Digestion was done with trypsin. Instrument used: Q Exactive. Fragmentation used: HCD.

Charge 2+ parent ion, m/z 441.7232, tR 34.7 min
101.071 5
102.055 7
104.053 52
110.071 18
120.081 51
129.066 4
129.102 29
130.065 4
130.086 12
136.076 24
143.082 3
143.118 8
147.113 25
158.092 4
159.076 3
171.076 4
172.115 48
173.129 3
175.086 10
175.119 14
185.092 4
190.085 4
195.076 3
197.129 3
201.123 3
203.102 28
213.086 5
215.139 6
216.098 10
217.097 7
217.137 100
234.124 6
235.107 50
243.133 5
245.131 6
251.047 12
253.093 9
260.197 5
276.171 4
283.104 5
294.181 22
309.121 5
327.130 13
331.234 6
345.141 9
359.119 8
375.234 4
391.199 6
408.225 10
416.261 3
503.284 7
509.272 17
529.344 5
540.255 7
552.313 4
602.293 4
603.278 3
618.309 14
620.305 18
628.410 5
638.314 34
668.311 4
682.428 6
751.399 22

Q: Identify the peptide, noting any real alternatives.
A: MIETNFK
Conf.: near certain, 99%

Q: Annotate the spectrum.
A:
m/z 147.113: y1
m/z 294.181: y2
m/z 408.225: y3
m/z 509.272: y4
m/z 638.314: y5
m/z 751.399: y6
m/z 245.131: b2
m/z 129.102: y1-18
m/z 130.086: y1-17
m/z 276.171: y2-18
m/z 391.199: y3-17
m/z 620.305: y5-18
m/z 217.137: a2
m/z 215.139: internal IE-28
m/z 216.098: internal TN
m/z 243.133: internal IE
m/z 327.130: internal ETN-18
m/z 345.141: internal ETN
m/z 102.055: immonium E
m/z 104.053: immonium M
m/z 120.081: immonium F